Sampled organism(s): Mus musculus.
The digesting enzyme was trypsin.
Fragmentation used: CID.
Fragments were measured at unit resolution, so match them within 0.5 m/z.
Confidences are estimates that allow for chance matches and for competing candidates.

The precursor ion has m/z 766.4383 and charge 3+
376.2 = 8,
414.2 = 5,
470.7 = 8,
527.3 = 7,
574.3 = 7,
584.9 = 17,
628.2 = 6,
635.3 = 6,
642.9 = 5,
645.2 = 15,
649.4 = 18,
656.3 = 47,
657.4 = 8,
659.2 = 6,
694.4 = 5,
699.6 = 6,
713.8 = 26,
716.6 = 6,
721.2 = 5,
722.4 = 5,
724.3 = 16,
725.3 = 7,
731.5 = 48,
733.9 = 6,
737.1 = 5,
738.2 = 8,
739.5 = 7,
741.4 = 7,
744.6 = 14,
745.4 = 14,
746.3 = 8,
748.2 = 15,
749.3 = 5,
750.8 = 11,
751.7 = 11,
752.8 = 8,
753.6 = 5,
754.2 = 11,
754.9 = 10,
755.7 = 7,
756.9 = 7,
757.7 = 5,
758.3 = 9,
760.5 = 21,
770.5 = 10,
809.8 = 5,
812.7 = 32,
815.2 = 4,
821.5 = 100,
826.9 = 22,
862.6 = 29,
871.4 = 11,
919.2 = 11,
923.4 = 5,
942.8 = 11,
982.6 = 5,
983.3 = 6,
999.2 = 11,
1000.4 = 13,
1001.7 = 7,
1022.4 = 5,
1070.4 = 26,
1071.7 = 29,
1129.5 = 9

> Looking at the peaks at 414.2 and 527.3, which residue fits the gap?
Between the peaks lies a gap of 113.1, matching leucine or isoleucine (L/I), for which the residue mass is 113.1.

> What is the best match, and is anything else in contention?
- [TMT6plex]-ALLEQRVEEELLALQTGR: 0.99

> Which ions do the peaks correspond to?
414.2 (b2); 470.7 (b6^2); 527.3 (b3); 574.3 (y5); 584.9 (b8^2); 645.2 (y6); 649.4 (b9^2); 656.3 (b4); 657.4 (b4 iso1); 713.8 (b10^2); 741.4 (y7-17); 758.3 (y7); 760.5 (prec-18^3); 770.5 (b11^2); 821.5 (y14^2); 826.9 (b12^2); 862.6 (b13^2); 871.4 (y8); 919.2 (b14^2); 923.4 (b6-17); 942.8 (y16^2); 999.2 (y17^2); 1000.4 (y9); 1022.4 (b7-17); 1129.5 (y10)

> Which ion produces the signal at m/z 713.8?
The m/z 713.8 peak is b10^2, meaning the first 10 residues (ALLEQRVEEE), charge 2+.

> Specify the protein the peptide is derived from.
Isoform 2 of Serine/threonine-protein kinase TAO2 (Taok2, Q6ZQ29-2), residues 878 to 895 (shared; other genes: 1).

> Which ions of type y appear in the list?
y5, y6, y7, y8, y9, y10, y14, y16 and y17.

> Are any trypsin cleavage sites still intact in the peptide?
The enzyme failed to cut after R6, giving a count of 1.